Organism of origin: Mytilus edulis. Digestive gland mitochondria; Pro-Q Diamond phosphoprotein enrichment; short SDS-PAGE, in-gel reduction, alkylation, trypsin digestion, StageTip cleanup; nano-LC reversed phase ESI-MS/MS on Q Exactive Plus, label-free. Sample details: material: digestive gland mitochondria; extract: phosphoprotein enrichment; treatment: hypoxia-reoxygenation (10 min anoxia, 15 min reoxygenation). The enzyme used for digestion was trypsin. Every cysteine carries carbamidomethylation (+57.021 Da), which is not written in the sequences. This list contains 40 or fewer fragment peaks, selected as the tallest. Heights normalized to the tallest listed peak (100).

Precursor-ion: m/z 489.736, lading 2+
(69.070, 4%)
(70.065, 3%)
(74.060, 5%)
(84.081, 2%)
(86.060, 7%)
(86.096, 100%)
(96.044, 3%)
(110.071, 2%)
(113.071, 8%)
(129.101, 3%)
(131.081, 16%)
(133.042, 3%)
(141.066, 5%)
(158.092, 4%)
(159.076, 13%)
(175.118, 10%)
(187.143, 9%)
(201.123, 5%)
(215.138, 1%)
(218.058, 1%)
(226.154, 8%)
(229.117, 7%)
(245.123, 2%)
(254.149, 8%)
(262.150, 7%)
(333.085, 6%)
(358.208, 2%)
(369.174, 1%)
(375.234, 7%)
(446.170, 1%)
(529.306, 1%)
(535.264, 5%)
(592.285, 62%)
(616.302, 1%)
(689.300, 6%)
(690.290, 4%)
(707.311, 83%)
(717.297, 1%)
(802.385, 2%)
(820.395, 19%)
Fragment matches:
86.096 → immonium L/I
707.311 → y6
592.285 → y5
820.395 → y7
131.081 → a2
159.076 → b2
175.118 → y1
187.143 → internal TI-CO
254.149 → b3-H2O
262.150 → y2
375.234 → y3
229.117 → internal ID
689.300 → y6-H2O
333.085 → internal DGC
535.264 → y4
141.066 → b2-H2O
74.060 → immonium T
201.123 → internal LS
690.290 → y6-NH3
158.092 → y1-NH3
133.042 → immonium C(cam)
245.123 → y2-NH3
358.208 → y3-NH3
802.385 → y7-H2O
218.058 → internal GC
215.138 → internal TI
446.170 → internal IDGC
369.174 → b4-H2O
ID: GTIDGCLSR
Certainty: 0.99
Other contenders: none found
PTMs: only the fixed ones
Matched intensity: 90%
Cleavages seen: 7 of 8
Protein match: ATPeF0D (MEDL_6716, A0A8S3Q7P2)
Location: 33-41
Measured neutral mass: 977.457 Da